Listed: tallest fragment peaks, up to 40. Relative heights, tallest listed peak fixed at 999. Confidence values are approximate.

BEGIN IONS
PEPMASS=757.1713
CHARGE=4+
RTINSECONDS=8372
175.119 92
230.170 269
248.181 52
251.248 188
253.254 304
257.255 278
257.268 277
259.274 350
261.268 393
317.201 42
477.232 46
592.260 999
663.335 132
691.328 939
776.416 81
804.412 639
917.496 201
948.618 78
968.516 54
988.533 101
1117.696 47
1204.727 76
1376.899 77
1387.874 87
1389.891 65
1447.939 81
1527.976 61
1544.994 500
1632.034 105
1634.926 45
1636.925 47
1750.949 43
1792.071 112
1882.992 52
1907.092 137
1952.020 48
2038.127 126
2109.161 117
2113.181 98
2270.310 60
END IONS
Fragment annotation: 175.119 y1 +R; 948.618 y6; 1447.939 y9 +AAK[+229.1629]; 1544.994 y10 +P; 1632.034 y11 +S; 1792.071 y12 +C[+57.0215]; 1907.092 y13 +D; 2038.127 y14 +M; 2109.161 y15 +A; 317.201 b1 +[+229.1629]-S; 477.232 b2 +C[+57.0215]; 592.260 b3 +D; 691.328 b4 +V; 804.412 b5 +I; 917.496 b6 +L; 988.533 b7 +A; 1527.976 y10-NH3; 663.335 a4; 776.416 a5; 230.170 cleaved tag
ID: [+229.1629]-SC[+57.0215]DVILAMDC[+57.0215]SPAAK[+229.1629]FVVK[+229.1629]AR (confidence 99%)
Modifications: a TMT 6/10/11-plex tag on the N-terminus, carbamidomethylation on C2, carbamidomethylation on C10, a TMT 6/10/11-plex tag on K15 and a TMT 6/10/11-plex tag on K19 | Monoisotopic mass: 3024.6531 Da | Precursor mass error: +1.0 ppm | Backbone bonds with an ion: 14 of 20 | Residues whose order the peaks leave open: A13-K15, F16-A20

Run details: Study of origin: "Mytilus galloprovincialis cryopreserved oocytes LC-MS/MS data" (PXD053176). Source organism: Mytilus galloprovincialis. Sample details: material: oocytes; multiplexed conditions: seawater control, DMSO 1.5 M, ethylene glycol 1.5 M, each cryoprotectant with flash freezing or monitored slow freezing; fraction: 8. The enzyme used for digestion was trypsin. The instrument was LTQ Orbitrap Elite.